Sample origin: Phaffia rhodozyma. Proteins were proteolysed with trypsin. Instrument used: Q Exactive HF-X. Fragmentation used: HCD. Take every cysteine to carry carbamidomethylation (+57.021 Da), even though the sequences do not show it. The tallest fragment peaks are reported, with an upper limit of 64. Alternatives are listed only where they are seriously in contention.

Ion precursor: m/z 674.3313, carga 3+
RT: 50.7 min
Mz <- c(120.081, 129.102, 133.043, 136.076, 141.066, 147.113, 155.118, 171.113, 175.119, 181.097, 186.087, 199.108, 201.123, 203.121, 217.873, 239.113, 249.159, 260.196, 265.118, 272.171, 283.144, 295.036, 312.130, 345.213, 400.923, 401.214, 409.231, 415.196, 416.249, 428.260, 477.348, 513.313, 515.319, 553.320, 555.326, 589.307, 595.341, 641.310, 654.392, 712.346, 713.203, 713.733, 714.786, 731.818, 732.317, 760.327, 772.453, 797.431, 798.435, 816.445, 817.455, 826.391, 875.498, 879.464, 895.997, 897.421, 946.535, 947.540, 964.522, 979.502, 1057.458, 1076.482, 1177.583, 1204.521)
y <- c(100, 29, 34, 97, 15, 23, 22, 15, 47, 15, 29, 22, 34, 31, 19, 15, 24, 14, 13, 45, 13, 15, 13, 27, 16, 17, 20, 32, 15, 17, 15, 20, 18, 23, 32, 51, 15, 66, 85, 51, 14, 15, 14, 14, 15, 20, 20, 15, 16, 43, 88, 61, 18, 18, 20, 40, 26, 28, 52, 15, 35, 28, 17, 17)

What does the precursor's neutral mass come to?
First m/z − 1.00728, then × 3: 2019.972 Da.

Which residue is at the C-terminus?
Arginine, R.

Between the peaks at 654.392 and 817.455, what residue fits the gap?
Here the gap is 163.063, a match for tyrosine (Y) with its residue mass of 163.063.

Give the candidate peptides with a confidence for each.
  SRPTIVYFCANAGNTGHR | 99%

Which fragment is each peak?
175.12: y(1), 641.31: y(6), 712.35: y(7), 826.39: y(8), 897.42: y(9), 1057.46: y(10), 1204.52: y(11), 555.33: b(5), 654.39: b(6), 817.46: b(7), 409.23: b(7)²⁺, 964.52: b(8), 1177.58: b(10)-H2O, 171.11: int. PT-CO, 181.10: int. PT-H2O, 186.09: int. AN, 199.11: int. PT, 120.08: imm(F), 133.04: imm(C(cam)), 136.08: imm(Y)

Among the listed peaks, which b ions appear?
b5, b6, b7 and b8.

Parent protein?
Predicted alpha/beta hydrolase BEM46 (A0A0F7SWE0), residues 93 to 110.

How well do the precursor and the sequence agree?
Compared with the calculated m/z (674.3305), the error amounts to +1.2 ppm.

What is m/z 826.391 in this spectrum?
That peak, m/z 826.391, is y(8): the last 8 residues (NAGNTGHR), charge 1+.